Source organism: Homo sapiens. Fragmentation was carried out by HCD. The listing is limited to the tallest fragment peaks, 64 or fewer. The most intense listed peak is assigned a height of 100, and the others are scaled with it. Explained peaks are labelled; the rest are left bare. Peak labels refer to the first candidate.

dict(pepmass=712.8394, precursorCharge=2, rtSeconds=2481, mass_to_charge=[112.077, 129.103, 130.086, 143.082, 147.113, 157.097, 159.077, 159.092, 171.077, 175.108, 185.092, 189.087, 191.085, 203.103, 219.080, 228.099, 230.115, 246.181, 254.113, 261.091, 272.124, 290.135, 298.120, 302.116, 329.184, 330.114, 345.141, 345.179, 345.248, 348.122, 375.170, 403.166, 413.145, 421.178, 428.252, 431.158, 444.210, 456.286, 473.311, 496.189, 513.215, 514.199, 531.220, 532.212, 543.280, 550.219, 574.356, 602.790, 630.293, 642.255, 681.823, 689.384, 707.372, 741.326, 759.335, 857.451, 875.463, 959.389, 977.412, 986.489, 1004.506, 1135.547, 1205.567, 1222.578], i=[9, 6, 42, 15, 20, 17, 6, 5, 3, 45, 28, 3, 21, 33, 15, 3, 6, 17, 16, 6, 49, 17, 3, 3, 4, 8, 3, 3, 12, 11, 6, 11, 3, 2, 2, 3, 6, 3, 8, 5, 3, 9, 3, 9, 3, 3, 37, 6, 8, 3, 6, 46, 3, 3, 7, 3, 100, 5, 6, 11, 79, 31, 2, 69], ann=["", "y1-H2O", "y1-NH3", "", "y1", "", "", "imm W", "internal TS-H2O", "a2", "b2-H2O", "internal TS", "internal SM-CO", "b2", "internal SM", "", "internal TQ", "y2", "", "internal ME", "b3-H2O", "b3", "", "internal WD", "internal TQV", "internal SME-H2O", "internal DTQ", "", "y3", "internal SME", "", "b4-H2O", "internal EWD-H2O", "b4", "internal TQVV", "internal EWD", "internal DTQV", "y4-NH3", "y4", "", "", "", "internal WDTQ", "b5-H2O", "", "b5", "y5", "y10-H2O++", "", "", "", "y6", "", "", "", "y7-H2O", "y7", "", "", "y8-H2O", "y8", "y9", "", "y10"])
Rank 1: TTSMEWDTQVVK (confidence 99%)
Mods: none
Precursor error: -0.8 ppm
Backbone bonds with an ion: 10 of 11
From protein: Protein Mis18-beta (OIP5, O43482)
Neutral mass: 1423.664 Da
Order not fixed by the main ion series: none